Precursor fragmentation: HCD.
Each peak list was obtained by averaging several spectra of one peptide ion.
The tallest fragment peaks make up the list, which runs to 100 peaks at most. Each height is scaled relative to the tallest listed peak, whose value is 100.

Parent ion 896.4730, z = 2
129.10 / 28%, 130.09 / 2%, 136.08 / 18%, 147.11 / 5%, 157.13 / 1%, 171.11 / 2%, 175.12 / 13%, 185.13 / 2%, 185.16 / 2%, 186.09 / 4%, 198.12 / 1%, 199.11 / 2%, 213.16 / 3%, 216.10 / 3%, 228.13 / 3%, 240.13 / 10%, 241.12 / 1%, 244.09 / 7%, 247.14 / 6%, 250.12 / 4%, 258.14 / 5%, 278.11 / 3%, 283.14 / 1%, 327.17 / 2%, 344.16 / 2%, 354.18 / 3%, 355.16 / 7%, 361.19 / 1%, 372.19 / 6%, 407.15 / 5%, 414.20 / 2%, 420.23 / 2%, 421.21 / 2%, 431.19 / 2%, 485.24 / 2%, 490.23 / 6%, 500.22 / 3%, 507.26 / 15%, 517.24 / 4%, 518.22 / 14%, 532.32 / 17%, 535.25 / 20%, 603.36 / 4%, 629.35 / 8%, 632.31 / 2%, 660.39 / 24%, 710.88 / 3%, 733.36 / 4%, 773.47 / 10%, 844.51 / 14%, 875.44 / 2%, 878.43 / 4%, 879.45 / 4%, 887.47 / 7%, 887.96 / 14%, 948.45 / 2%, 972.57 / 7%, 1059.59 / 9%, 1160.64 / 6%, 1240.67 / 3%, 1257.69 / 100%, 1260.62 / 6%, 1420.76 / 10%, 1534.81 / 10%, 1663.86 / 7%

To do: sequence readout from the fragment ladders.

The precursor sits at m/z 896.4730 with charge 2+, so the neutral mass is 1790.931 Da.

y ladder (C-terminus first), start = water + proton (19.018):
y1 175.12: +156.10 = R
y(n) 532.32: +357.20 = a gap (residues unknown)
y(n) 603.36: +71.04 = A
y(n) 660.39: +57.03 = G
y(n) 773.47: +113.08 = L/I
y(n) 844.51: +71.04 = A
y(n) 972.57: +128.06 = Q
y(n) 1059.59: +87.02 = S
y(n) 1160.64: +101.05 = T
y(n) 1257.69: +97.05 = P
y(n) 1420.76: +163.07 = Y
y(n) 1534.81: +114.05 = N
y(n) 1663.86: +129.05 = E
From the end of the y ladder to the whole peptide (MH+): 128.08 = K

The b ions, taken from the N-terminus, build up from a proton (1.007):
b2 258.14: +257.13 = a gap (could be A + W, or E + K, or R + T, in either order)
b3 372.19: +114.05 = N
b4 535.25: +163.06 = Y
b5 632.31: +97.06 = P
b6 733.36: +101.05 = T
b8 948.45: +215.09 = a gap (could be N + T, or Q + S, in either order)
b(n) 1260.62: +312.17 = a gap (residues unknown)

Combined: KENYPTSQALGA{357.20}R. These steps give only the mass of each gap. Leu and Ile weigh the same, so both are written L.

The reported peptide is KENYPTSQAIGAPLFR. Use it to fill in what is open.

357.20 = PLF (calculated 357.205)
The peptide's calculated mass is 1790.932 Da.

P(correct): 99%
Peak annotations: {"y12+": 1257.69, "y6+": 660.39, "b4+": 535.25, "imm(Y)": 136.08, "y4+": 532.32, "a4+": 507.26, "y8+": 844.51, "prec-NH3++": 887.96, "b4-NH3+": 518.22, "y1+": 175.12, "y13+": 1420.76, "y14+": 1534.81, "b2-H2O+": 240.13, "y7+": 773.47, "y10+": 1059.59, "y12++": 629.35, "y9+": 972.57, "b3-NH3+": 355.16, "int. EN": 244.09, "y15+": 1663.86, "prec-H2O++": 887.47, "b12+": 1260.62, "y11+": 1160.64, "b3+": 372.19, "b2+": 258.14, "int. ENY": 407.15, "int. NY-CO": 250.12, "b4-H2O+": 517.24, "y5+": 603.36, "b6+": 733.36, "int. NY": 278.11, "y12-NH3+": 1240.67, "y13++": 710.88, "int. SQ": 216.10, "b3-H2O+": 354.18, "int. AI": 185.13, "b8+": 948.45, "int. PTSQA": 485.24, "b5+": 632.31, "int. PTSQ": 414.20, "int. PT": 199.11, "int. IG": 171.11, "b2-NH3+": 241.12, "int. AI-CO": 157.13}